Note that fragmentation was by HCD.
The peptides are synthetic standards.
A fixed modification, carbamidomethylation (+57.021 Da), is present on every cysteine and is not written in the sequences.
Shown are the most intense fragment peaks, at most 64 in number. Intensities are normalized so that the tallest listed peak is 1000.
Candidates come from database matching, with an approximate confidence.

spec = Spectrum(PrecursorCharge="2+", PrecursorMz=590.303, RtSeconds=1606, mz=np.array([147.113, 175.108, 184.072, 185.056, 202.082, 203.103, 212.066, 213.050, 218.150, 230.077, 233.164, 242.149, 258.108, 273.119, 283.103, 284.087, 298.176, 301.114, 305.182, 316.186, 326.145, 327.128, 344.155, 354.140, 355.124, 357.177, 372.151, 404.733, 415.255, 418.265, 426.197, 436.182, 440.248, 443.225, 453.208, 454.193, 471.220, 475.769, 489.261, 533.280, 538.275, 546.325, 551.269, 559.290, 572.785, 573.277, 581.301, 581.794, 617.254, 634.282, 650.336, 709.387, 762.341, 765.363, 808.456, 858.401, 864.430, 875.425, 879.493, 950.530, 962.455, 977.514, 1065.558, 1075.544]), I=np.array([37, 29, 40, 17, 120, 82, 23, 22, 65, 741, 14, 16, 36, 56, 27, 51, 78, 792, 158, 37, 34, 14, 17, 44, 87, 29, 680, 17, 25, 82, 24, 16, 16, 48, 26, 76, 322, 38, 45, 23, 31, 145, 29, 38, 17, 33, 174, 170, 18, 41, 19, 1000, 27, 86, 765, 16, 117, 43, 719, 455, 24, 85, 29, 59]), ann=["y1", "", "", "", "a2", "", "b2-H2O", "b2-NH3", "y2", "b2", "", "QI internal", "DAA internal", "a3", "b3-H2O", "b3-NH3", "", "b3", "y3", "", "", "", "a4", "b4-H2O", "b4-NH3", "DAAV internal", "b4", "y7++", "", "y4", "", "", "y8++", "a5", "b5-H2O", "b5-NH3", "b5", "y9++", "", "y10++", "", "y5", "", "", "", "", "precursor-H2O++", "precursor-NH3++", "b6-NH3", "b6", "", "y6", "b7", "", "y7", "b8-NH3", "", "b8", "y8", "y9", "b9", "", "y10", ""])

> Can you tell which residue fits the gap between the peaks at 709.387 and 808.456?
The interval measures 99.069 and matches valine (V), residue mass 99.068.

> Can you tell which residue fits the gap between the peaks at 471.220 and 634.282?
Measured gap 163.062 versus residue mass 163.063: a match to tyrosine (Y).

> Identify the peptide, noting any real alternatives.
NDAAVYQISAK 0.99